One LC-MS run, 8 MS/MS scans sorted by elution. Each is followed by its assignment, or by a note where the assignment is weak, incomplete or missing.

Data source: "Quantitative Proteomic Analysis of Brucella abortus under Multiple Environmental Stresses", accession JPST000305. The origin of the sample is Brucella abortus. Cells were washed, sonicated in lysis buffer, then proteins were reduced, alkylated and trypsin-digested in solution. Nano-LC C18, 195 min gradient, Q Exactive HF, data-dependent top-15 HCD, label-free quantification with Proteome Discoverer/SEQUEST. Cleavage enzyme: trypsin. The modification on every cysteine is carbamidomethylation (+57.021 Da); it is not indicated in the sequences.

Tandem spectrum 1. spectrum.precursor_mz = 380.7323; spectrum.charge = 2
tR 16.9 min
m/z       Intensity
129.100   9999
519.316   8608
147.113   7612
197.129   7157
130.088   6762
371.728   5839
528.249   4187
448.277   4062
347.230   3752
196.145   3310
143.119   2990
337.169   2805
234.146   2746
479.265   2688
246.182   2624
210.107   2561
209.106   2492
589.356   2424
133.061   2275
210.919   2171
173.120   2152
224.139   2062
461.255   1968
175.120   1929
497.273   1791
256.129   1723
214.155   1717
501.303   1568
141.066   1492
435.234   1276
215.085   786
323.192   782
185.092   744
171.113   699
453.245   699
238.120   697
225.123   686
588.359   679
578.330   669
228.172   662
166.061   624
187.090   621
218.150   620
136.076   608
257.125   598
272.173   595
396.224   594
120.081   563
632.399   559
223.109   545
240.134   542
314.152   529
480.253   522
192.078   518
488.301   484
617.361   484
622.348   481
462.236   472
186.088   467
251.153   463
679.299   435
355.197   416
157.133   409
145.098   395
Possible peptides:
1. QLATTVK | very high
Formula: C33H61N9O11
What each peak is:
  147.113 y1
  246.182 y2
  347.230 y3
  448.277 y4
  519.316 y5
  632.399 y6
  130.088 y1-NH3
  228.172 y2-H2O
  501.303 y5-H2O
  251.153 y5-H2O²⁺
  224.139 b2-H2O
  225.123 b2-NH3
  396.224 b4-H2O
  497.273 b5-H2O
  214.155 a2
  371.728 precursor-H2O²⁺

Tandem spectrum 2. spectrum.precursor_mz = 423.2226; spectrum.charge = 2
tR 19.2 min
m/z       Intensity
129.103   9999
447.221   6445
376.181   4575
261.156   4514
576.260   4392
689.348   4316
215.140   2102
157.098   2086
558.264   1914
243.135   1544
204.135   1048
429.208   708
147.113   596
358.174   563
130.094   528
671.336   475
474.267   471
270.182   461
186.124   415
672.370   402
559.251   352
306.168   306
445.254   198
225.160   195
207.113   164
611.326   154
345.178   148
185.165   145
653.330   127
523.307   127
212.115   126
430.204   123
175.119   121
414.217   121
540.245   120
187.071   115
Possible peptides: unassigned

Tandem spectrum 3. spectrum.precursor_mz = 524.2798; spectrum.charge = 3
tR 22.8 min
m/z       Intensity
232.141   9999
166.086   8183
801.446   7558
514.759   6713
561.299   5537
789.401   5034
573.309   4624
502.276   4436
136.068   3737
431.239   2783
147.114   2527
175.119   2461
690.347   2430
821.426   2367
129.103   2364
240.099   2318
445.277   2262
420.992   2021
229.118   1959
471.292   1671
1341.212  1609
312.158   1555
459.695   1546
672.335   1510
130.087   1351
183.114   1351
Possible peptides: unidentified

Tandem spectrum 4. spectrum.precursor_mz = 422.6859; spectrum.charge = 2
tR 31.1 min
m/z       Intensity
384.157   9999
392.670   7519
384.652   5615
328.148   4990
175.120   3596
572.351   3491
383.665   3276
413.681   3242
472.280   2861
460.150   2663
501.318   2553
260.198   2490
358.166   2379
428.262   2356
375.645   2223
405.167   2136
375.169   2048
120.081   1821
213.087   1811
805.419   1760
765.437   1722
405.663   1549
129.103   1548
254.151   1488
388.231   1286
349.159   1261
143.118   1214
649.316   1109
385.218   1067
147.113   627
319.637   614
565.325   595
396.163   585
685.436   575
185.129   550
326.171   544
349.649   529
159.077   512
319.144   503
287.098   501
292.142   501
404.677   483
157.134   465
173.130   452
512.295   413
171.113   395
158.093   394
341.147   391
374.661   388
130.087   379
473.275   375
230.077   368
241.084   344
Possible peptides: no confident match

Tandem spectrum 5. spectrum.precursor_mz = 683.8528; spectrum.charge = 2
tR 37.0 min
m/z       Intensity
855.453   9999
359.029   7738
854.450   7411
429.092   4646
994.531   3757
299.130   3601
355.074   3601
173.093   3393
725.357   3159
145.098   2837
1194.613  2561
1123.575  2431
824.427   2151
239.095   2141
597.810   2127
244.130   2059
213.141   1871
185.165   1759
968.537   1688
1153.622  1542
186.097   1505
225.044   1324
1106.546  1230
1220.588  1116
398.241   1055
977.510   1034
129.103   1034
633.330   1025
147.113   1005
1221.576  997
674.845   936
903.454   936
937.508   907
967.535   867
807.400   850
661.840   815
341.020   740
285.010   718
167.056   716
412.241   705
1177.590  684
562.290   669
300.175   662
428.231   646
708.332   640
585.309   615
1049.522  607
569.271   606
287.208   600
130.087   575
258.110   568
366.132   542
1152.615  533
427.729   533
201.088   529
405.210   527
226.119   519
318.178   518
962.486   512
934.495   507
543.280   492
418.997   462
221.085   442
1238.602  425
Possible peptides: unassigned

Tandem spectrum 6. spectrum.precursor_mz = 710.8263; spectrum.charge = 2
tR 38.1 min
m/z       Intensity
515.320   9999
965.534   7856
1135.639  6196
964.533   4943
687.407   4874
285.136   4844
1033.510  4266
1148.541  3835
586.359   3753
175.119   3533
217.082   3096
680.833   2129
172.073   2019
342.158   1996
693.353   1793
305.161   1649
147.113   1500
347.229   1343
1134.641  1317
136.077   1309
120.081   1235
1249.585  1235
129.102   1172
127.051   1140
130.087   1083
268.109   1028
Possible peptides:
1. GNGYTMEYSASLK | low
What each peak is:
  147.113 y1
  347.229 y3
  1249.585 y11
  172.073 b2
  129.102 y1-H2O
  130.087 y1-NH3
  136.077 imm Y

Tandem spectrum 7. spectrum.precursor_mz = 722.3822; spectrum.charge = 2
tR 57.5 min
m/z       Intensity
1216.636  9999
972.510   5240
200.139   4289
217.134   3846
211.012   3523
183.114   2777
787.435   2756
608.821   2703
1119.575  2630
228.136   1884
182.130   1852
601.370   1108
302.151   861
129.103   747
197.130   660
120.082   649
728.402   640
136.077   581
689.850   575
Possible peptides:
1. QVPFGQADALLER | high
Formula: C64H102N18O20
What each peak is:
  601.370 y5
  787.435 y7
  972.510 y9
  1119.575 y10
  1216.636 y11
  608.821 y11²⁺
  228.136 b2
  200.139 a2
  197.130 int. VP
  302.151 int. PFG
  120.082 imm F

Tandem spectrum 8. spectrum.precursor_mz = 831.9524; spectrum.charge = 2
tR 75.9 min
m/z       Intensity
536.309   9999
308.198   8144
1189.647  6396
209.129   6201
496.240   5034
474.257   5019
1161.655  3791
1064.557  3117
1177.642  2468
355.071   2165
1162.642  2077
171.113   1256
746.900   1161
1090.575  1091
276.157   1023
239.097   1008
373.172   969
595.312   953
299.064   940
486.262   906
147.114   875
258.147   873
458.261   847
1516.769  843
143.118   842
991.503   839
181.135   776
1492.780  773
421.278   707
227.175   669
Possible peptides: no confident match